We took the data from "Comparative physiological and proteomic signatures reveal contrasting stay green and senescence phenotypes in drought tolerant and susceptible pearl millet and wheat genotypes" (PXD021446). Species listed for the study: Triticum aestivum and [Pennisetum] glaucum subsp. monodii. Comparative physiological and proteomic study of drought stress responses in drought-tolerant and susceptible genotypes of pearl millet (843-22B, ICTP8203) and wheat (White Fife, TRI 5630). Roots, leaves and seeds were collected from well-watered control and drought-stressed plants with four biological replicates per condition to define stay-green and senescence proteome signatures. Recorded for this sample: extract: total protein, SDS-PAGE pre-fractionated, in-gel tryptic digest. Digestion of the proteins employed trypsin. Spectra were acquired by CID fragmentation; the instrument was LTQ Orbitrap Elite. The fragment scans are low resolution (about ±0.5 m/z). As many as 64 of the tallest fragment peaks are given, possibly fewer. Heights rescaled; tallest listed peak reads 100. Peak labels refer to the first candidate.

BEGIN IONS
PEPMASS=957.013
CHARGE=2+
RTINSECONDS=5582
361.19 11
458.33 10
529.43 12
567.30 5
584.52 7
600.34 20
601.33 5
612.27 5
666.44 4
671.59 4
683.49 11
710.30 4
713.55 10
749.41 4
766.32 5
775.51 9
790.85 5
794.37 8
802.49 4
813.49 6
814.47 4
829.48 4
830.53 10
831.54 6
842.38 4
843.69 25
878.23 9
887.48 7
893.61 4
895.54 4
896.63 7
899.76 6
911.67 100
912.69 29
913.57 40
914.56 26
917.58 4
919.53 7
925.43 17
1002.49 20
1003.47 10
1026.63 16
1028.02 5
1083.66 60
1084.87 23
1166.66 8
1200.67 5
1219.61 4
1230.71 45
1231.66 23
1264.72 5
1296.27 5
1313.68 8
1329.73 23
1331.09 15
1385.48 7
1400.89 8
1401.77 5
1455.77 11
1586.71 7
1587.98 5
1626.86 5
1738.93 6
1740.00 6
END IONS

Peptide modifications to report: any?
Yes, report oxidation on M8.

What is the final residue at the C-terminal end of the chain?
R, that is, arginine.

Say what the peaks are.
{"y4": 458.33, "y5": 529.43, "b6-NH3": 567.30, "y6": 600.34, "y6 isotope": 601.33, "b7-NH3": 666.44, "b7": 683.49, "y7": 713.55, "a8": 802.49, "b8-NH3": 813.49, "b8": 830.53, "b8 isotope": 831.54, "y17^2+": 843.69, "b9": 887.48, "y9-H2O": 893.61, "y9": 911.67, "y9 isotope": 912.69, "b10": 1002.49, "b10 isotope": 1003.47, "y10": 1026.63, "y11": 1083.66, "b12": 1200.67, "y12": 1230.71, "y12 isotope": 1231.66, "b13": 1313.68, "y13": 1329.73, "y14": 1400.89, "y14 isotope": 1401.77, "b15": 1455.77, "b18": 1738.93, "b18 isotope": 1740.00}

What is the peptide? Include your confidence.
NIVGEAVM[+15.9949]GDPTLAAGLLR
Match probability: 99%
Could also be: none

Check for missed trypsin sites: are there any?
The peptide contains none.

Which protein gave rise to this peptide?
Peroxidase (CFC21_109610, A0A9R1ND05, Triticum aestivum), residues 46 to 64.

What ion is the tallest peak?
The ion observed at m/z 911.67 is y9. It represents the last 9 residues (PTLAAGLLR), charge 1+.